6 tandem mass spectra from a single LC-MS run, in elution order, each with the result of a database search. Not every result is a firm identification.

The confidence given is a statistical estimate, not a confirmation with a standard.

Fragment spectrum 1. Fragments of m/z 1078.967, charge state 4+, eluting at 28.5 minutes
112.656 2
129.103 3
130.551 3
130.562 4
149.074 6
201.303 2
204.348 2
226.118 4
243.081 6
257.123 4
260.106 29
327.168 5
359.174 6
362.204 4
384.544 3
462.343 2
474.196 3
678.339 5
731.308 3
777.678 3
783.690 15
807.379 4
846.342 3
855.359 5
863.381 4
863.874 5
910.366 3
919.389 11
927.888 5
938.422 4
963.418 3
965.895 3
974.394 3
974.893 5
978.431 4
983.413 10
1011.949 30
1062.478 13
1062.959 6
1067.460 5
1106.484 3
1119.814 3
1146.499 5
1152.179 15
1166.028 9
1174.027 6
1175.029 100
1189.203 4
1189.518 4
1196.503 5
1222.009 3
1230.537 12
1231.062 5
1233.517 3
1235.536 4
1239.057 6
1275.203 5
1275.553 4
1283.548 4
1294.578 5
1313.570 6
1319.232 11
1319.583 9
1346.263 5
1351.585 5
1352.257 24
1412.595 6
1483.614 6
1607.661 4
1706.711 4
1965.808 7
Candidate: not identified

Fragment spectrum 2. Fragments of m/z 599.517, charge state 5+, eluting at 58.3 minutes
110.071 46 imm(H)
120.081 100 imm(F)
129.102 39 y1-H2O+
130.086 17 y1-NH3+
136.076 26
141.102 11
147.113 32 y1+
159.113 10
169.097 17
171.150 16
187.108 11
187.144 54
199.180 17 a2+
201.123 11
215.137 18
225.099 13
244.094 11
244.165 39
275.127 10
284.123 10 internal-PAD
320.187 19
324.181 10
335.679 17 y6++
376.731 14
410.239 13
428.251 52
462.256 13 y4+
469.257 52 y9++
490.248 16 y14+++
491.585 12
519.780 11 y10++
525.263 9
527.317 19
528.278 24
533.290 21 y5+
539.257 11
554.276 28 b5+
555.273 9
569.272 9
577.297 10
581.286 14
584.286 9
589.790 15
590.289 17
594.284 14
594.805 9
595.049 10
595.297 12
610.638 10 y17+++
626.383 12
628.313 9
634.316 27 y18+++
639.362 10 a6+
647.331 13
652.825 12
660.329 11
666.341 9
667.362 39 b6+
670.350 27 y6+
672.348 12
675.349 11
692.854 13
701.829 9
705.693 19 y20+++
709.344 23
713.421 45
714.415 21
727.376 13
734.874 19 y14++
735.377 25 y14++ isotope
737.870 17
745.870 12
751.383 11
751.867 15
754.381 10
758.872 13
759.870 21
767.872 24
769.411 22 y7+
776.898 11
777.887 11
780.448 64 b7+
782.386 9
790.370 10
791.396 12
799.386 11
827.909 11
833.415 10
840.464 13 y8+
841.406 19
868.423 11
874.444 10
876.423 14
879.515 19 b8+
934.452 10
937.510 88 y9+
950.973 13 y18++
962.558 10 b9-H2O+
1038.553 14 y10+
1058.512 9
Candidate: LLSHCLLVTLASHHPADFTPAVHASLDK
Confidence: 0.99
Intensity explained: 44% | Order taken from the database: L1-C5, T9-L10, S12-H14, P15-F18, S25-D27

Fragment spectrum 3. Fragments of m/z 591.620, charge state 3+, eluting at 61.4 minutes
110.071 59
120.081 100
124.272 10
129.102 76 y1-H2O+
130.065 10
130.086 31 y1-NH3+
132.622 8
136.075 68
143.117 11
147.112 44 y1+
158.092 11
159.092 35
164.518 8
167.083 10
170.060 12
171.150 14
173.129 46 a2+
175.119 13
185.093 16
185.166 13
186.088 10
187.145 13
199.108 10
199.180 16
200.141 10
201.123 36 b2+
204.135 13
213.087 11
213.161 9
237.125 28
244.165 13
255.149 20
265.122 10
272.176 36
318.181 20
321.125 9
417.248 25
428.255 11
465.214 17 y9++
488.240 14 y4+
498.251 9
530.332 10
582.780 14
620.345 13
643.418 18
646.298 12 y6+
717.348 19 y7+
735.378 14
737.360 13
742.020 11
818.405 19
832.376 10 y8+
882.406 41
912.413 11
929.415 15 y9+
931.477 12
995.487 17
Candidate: SLLDVISDPDAGTPEDK at M+1
Confidence: 0.85
Intensity explained: 27% | Order taken from the database: S1-L2, L3-D8, G12-T13, P14-D16

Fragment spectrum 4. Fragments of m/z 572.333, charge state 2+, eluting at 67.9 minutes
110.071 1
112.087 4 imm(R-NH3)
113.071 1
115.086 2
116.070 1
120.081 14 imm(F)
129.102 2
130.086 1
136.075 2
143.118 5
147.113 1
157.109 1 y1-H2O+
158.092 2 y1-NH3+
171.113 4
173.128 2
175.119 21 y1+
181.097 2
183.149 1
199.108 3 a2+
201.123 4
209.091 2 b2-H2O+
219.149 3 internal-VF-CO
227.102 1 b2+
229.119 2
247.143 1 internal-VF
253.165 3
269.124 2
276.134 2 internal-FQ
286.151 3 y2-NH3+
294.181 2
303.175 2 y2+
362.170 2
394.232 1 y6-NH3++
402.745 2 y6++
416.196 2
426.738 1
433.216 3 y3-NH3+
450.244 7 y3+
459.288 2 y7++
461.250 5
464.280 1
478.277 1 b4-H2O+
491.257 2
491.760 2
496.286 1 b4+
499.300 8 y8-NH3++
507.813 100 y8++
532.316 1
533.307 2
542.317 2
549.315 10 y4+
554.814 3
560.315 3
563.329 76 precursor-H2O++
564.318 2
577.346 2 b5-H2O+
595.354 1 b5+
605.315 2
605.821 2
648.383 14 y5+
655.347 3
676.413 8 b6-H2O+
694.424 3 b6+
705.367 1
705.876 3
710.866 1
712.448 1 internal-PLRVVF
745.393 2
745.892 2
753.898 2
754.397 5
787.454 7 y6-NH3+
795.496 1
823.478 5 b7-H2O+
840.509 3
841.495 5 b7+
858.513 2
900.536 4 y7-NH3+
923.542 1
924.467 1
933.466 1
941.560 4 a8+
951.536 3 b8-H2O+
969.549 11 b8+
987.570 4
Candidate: EPLRVVFQR
Confidence: 0.99
Intensity explained: 77% | Order taken from the database: none

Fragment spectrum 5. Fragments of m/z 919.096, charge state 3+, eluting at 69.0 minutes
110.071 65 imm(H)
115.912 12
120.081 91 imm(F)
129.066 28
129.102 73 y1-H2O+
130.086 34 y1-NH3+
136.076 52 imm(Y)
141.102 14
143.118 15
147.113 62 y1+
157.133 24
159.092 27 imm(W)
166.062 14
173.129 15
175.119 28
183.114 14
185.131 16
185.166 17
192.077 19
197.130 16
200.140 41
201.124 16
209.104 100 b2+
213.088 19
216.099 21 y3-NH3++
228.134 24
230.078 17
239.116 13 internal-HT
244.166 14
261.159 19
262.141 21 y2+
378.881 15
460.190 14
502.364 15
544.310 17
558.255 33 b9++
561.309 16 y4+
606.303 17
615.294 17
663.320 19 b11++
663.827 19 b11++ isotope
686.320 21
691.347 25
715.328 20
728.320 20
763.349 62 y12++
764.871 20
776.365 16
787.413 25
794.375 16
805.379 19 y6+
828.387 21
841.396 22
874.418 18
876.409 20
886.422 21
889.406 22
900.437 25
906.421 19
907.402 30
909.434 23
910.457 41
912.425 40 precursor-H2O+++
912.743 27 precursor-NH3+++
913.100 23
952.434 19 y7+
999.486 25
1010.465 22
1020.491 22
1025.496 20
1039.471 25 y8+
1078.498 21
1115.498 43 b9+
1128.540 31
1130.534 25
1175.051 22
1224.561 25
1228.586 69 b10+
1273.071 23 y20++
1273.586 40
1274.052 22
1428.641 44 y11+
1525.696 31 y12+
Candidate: AHTC[+57.0215]FNRLDLPPYESFDELWDK at M+2
Confidence: 0.90
Intensity explained: 47% | Order taken from the database: A1-H2, T3-D9, P12-E14, D17-E18, L19-W20

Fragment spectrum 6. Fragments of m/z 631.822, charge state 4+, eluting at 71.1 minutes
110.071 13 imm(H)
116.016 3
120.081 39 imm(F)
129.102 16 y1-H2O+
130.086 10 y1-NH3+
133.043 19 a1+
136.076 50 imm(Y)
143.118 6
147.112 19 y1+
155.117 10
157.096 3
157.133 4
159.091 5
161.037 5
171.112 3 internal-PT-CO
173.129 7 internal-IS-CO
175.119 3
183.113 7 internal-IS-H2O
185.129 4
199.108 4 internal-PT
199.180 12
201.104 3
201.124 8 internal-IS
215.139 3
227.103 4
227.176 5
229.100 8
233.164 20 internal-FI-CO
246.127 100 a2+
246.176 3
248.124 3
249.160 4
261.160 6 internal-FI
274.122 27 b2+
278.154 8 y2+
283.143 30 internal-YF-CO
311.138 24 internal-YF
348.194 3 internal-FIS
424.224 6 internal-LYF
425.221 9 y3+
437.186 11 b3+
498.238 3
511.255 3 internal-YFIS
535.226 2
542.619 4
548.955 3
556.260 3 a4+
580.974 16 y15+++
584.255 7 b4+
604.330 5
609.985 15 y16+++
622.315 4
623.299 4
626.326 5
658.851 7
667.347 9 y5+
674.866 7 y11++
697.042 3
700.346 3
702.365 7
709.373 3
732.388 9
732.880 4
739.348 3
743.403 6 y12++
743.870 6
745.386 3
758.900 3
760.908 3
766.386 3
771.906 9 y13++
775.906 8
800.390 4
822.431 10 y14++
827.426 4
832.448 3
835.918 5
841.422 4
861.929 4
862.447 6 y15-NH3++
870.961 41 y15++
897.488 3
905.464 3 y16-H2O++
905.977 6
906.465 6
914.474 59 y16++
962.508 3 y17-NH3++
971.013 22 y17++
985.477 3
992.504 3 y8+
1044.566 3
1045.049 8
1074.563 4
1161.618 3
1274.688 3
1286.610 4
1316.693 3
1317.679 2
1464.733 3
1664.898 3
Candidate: C[+57.0215]LYFISPTGHSLRPLDLEFMK
Confidence: 0.99
Intensity explained: 72% | Order taken from the database: C1-L2, S11-R13, P14-D16, L17-E18

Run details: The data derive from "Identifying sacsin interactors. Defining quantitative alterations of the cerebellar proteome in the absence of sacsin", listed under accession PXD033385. Species in the dataset: Homo sapiens and Mus musculus. Sample conditions: strain: C57BL/6; material: cerebellum; genotype: wild type; extract: whole tissue lysate (8 M urea); method: Orbitrap Exploris 480. Digestion enzyme: trypsin. Tandem mass spectra were obtained by HCD.